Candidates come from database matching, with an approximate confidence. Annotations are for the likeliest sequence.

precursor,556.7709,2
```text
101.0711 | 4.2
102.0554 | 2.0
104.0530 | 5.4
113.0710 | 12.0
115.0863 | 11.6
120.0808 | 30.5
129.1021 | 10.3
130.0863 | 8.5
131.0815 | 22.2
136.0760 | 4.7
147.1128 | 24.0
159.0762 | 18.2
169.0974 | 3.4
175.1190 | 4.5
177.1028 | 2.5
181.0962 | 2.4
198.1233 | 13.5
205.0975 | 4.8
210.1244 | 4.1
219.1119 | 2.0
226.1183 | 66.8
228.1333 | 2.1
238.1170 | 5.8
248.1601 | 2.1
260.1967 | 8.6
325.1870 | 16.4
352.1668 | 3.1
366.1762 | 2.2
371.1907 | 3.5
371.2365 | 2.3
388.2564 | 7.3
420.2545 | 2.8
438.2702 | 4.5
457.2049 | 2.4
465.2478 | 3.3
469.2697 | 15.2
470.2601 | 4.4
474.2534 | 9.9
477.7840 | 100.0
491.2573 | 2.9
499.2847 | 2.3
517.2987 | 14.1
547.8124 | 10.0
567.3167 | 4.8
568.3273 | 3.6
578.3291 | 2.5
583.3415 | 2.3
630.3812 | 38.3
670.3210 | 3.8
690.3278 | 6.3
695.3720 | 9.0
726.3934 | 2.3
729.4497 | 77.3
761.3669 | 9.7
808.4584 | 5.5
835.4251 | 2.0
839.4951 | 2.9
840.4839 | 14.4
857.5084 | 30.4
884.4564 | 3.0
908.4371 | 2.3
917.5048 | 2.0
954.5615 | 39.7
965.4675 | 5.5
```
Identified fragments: 147.1128 -> y1 +K, 248.1601 -> y2 +T, 474.2534 -> y4 +PE, 690.3278 -> y6 +TD, 761.3669 -> y7 +A, 908.4371 -> y8 +F, 965.4675 -> y9 +G, 205.0975 -> b2 +FG, 352.1668 -> b3 +F, 129.1021 -> y1-H2O, 130.0863 -> y1-NH3, 177.1028 -> a2, 102.0554 -> imm. E, 120.0808 -> imm. F
Putative IDs:
1. FGFATDPETK, strong, 90%
PTMs: none; Theoretical neutral mass: 1111.5186 Da; Matched intensity: 16%; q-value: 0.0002; Neutral mass: 1111.527 Da; Order taken from the database: T5-D6, P7-E8
Probable second peptide in the scan: GTPQVLEQIK, charge 2, m/z 556.82; its peaks: 159.0762 -> b2, 260.1967 -> y2, 388.2564 -> y3, 517.2987 -> y4, 630.3812 -> y5, 729.4497 -> y6, 857.5084 -> y7, 954.5615 -> y8

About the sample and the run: Digestion was done with trypsin. The mass spectrometer used was Orbitrap Exploris 480, with HCD as the fragmentation method.